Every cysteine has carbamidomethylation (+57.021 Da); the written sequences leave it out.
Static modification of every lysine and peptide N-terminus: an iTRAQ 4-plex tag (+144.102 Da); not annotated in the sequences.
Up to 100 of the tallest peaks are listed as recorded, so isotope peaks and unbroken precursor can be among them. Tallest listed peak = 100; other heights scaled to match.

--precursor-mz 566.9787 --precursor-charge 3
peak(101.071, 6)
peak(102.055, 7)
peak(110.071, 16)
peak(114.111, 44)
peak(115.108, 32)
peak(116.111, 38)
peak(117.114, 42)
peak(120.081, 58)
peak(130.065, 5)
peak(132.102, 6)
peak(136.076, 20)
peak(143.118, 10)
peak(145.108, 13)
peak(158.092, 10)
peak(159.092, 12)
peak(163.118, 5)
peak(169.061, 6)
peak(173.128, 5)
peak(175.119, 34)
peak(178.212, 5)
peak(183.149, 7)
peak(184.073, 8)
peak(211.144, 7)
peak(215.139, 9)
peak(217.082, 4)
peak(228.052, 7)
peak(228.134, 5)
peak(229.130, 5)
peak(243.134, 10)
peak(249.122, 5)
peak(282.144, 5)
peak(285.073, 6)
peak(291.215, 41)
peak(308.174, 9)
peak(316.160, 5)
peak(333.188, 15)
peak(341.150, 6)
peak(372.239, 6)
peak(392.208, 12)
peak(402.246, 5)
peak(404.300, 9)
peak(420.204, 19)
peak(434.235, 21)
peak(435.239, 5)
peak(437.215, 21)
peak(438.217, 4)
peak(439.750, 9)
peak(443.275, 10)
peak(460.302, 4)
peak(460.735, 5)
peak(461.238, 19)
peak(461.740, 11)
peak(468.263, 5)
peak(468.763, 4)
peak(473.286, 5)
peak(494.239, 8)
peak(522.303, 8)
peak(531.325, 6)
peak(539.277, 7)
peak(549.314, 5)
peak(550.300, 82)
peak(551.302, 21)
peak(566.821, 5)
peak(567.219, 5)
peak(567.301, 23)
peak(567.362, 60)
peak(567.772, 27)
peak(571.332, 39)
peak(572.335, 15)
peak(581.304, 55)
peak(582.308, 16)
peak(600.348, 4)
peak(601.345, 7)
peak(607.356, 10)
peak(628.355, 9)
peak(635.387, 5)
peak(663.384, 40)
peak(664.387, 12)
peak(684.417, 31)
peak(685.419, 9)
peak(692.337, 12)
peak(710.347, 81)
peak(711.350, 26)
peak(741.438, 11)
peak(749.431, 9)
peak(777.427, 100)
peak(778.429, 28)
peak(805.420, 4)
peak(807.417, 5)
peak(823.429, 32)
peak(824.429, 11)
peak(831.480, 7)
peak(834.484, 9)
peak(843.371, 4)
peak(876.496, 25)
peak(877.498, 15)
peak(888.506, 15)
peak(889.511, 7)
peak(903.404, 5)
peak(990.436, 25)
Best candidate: YELLNVLEFTSAR (confidence 99%)
Monoisotopic mass: 1697.9110 Da
Bond coverage: 11 of 12
Organism: Mus musculus
Observed mass: 1697.914 Da
Order taken from the database: S11-A12
Interpreted peaks:
| m/z | ion |
|---|---|
| 102.055 | immonium E |
| 114.111 | reporter ion |
| 115.108 | reporter ion |
| 116.111 | reporter ion |
| 117.114 | reporter ion |
| 120.081 | immonium F |
| 136.076 | immonium Y |
| 145.108 | whole tag |
| 158.092 | y1-17 |
| 175.119 | y1 |
| 215.139 | internal EL-28 |
| 228.134 | internal LN |
| 229.130 | y2-17 |
| 243.134 | internal EL |
| 249.122 | internal FT |
| 308.174 | b1 |
| 316.160 | y3-17 |
| 333.188 | y3 |
| 434.235 | y4 |
| 435.239 | y4 M+1 |
| 437.215 | b2 |
| 438.217 | b2 M+1 |
| 522.303 | a3 |
| 550.300 | b3 |
| 551.302 | b3 M+1 |
| 581.304 | y5 |
| 582.308 | y5 M+1 |
| 635.387 | a4 |
| 663.384 | b4 |
| 664.387 | b4 M+1 |
| 692.337 | y6-18 |
| 710.347 | y6 |
| 711.350 | y6 M+1 |
| 749.431 | a5 |
| 777.427 | b5 |
| 778.429 | b5 M+1 |
| 805.420 | y7-18 |
| 823.429 | y7 |
| 824.429 | y7 M+1 |
| 876.496 | b6 |
| 877.498 | b6 M+1 |

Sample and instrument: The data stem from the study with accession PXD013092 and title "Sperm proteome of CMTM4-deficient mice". Source species: Mus musculus. For digestion, trypsin was used. Acquisition was done on Q Exactive.